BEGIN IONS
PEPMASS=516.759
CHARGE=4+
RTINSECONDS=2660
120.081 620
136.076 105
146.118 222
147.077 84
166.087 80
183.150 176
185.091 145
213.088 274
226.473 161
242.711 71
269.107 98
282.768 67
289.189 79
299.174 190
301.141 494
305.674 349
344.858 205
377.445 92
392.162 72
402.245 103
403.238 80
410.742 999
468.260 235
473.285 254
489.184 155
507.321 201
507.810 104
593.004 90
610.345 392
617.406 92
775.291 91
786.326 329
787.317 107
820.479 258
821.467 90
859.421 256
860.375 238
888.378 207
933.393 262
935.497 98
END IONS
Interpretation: MHTLGMDFVPDPIHAGGLR
Confidence in the match: high
Modifications: none
Intensity explained: 58%
Bond coverage: 9 of 18
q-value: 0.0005
Order not fixed by the main ion series: M1-H2, T3-D7, P12-I13, G16-R19
Fragment matches:
120.08	F immonium
185.09	internal-PD-CO
213.09	internal-PD
269.11	b2
299.17	internal-AGGL
305.67	y6++
344.86	y10+++
402.25	y4
410.74	y8++
468.26	y9++
473.29	y5
610.35	y6
786.33	b7
820.48	y8
933.39	b8
935.50	y9

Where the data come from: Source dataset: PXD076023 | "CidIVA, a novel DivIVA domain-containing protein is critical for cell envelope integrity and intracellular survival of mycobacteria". Recorded for this sample: organism: Mycobacterium smegmatis; material: cell lysate immunoprecipitate; treatment: anti-FLAG pull-down; time: 12 h growth. Digestion protease: trypsin. The mass spectrometer used was orbitrap, with HCD as the fragmentation method.